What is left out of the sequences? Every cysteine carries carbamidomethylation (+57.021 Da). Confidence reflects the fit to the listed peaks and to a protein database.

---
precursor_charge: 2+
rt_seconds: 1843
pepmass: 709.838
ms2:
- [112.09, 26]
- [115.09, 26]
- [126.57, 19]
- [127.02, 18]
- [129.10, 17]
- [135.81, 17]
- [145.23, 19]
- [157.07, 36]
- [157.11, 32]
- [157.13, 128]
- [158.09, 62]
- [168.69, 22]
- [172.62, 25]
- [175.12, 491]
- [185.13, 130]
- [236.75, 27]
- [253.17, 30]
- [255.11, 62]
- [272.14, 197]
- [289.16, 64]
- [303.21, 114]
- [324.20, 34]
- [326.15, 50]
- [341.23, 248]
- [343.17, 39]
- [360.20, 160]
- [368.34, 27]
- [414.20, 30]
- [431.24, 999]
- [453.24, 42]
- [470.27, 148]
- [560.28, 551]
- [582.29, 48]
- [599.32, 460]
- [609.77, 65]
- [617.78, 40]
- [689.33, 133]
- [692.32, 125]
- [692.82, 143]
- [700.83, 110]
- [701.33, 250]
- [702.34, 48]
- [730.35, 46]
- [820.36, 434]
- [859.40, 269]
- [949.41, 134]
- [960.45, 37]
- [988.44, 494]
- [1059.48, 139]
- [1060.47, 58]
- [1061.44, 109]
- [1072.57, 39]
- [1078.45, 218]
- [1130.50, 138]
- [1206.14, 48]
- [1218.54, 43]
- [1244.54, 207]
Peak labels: immonium R-NH3 at 112.09; y1-H2O at 157.11; a2 at 157.13; y1-NH3 at 158.09; y1 at 175.12; b2 at 185.13; y2-NH3 at 272.14; y2 at 289.16; b3-NH3 at 324.20; b3 at 341.23; y3-NH3 at 343.17; y3 at 360.20; y4-NH3 at 414.20; y4 at 431.24; b4-NH3 at 453.24; b4 at 470.27; y5 at 560.28; b5-NH3 at 582.29; b5 at 599.32; y10++ at 617.78; y6 at 689.33; precursor-H2O++ at 700.83; precursor-NH3++ at 701.33; b6 at 730.35; y7 at 820.36; b7 at 859.40; y8 at 949.41; a8 at 960.45; b8 at 988.44; b9 at 1059.48; y9-NH3 at 1061.44; y9 at 1078.45; b10 at 1130.50; b11 at 1244.54
ID: ALREEMEEAANR
Confidence in the match: 99%
Competing matches: none found
PTMs: none
Chemical formula: C56H95N19O22S
Bond coverage: 10 of 11
Taxon: Homo sapiens

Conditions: Species sampled: Homo sapiens. Tandem mass spectra were obtained by HCD.